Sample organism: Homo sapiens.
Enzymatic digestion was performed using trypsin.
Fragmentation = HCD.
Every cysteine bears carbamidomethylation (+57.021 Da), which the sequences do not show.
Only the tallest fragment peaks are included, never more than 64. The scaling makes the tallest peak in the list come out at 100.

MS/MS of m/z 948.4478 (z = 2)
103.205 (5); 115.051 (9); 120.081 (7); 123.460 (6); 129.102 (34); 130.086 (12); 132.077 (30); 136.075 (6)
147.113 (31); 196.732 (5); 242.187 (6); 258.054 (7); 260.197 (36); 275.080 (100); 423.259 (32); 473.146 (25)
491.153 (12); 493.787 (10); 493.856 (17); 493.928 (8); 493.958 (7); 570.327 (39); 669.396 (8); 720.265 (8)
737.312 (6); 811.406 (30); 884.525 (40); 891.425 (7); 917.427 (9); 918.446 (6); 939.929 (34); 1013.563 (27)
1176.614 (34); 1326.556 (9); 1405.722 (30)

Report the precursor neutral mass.
1894.881 Da; that is (m/z − 1.00728) times 2.

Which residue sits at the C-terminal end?
Lysine, written K.

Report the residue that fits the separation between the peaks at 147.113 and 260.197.
The distance between the peaks is 113.084, which fits the residue mass of leucine or isoleucine (L/I), 113.084.

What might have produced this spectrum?
1. NCSETQYESKVFYLK [0.99]

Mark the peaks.
- 147.113: y1
- 260.197: y2
- 423.259: y3
- 570.327: y4
- 669.396: y5
- 884.525: y7
- 1013.563: y8
- 1176.614: y9
- 1405.722: y11
- 811.406: y13²⁺
- 891.425: y14²⁺
- 275.080: b2
- 491.153: b4
- 720.265: b6
- 1326.556: b11
- 737.312: b12²⁺
- 129.102: y1-H2O
- 130.086: y1-NH3
- 242.187: y2-H2O
- 258.054: b2-NH3
- 473.146: b4-H2O
- 939.929: precursor-NH3²⁺
- 120.081: immonium F
- 136.075: immonium Y

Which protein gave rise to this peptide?
14-3-3 protein gamma (YWHAG, P61981), residues 111 to 125.

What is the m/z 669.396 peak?
The ion y5 gives the peak at m/z 669.396; it corresponds to the last 5 residues (VFYLK), charge 1+.

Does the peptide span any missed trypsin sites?
1, located after K10.

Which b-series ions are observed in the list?
b2, b4, b6, b11 and b12.